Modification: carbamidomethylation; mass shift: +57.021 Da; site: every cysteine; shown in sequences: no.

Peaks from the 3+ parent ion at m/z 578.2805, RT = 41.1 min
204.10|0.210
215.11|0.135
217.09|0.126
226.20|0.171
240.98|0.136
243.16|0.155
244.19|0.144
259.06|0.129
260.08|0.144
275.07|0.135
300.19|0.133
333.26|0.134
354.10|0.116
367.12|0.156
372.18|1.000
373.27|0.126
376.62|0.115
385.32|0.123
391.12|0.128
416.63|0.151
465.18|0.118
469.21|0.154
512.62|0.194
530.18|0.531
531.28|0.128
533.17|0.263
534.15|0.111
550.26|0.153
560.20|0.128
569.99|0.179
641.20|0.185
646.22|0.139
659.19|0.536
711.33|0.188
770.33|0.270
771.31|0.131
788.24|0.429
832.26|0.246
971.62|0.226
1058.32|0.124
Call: MMQAALEGLEEGTPAGK (0.99)
Elemental formula: C72H121N19O26S2
Theoretical neutral mass: 1731.8172 Da
From protein: Orotidine 5'-phosphate decarboxylase (pyrF, P25971)
Residues: 95-111
Organism: Bacillus subtilis
Observed mass: 1731.820 Da
Residues the ladder does not order: M1-Q3, E7-G8, G12-T13, G16-K17
Labelled peaks:
204.10|0.210 [y2]
215.11|0.135 [unassigned]
217.09|0.126 [unassigned]
226.20|0.171 [unassigned]
240.98|0.136 [unassigned]
243.16|0.155 [unassigned]
244.19|0.144 [unassigned]
259.06|0.129 [unassigned]
260.08|0.144 [unassigned]
275.07|0.135 [y3]
300.19|0.133 [unassigned]
333.26|0.134 [unassigned]
354.10|0.116 [y4-H2O]
367.12|0.156 [unassigned]
372.18|1.000 [y4]
373.27|0.126 [y4 13C]
376.62|0.115 [unassigned]
385.32|0.123 [unassigned]
391.12|0.128 [b3]
416.63|0.151 [b8^2]
465.18|0.118 [unassigned]
469.21|0.154 [unassigned]
512.62|0.194 [unassigned]
530.18|0.531 [y6]
531.28|0.128 [y6 13C]
533.17|0.263 [b5]
534.15|0.111 [b5 13C]
550.26|0.153 [unassigned]
560.20|0.128 [unassigned]
569.99|0.179 [unassigned]
641.20|0.185 [y7-H2O]
646.22|0.139 [b6]
659.19|0.536 [y7]
711.33|0.188 [unassigned]
770.33|0.270 [unassigned]
771.31|0.131 [unassigned]
788.24|0.429 [y8]
832.26|0.246 [b8]
971.62|0.226 [unassigned]
1058.32|0.124 [unassigned]

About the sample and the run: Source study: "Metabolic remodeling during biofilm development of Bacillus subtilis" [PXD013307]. Derived from Bacillus subtilis subsp. subtilis NCIB 3610 = ATCC 6051 = DSM 10. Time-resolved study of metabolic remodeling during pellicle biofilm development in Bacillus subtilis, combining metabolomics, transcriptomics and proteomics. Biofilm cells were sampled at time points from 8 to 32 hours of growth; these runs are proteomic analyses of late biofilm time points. Sample conditions: strain: NCIB 3610; material: pellicle biofilm cells; time: 32 h. The proteins underwent trypsin digestion. Acquired with HCD fragmentation. The fragment scans are low resolution (about ±0.5 m/z).